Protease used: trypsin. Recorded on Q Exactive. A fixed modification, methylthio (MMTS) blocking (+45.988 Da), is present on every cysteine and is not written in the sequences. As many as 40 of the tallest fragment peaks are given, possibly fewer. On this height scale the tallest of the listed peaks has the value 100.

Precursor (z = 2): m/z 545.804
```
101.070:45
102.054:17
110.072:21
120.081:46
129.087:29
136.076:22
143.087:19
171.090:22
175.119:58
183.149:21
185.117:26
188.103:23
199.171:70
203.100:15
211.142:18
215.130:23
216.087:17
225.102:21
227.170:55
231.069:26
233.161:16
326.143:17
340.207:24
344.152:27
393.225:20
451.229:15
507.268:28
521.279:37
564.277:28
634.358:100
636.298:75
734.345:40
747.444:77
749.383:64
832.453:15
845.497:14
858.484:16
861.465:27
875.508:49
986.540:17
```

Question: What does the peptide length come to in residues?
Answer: A total of 9 residues.

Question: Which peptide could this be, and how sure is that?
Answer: NTQILQAFR (confidence 0.99)

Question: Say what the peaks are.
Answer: imm. Q at 101.070; imm. F at 120.081; y1 at 175.119; a2 at 188.103; b3-H2O at 326.143; b3 at 344.152; y3 at 393.225; y4 at 521.279; y5 at 634.358; y6 at 747.444; y7-NH3 at 858.484; y7 at 875.508

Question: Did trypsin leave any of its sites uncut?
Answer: There are none.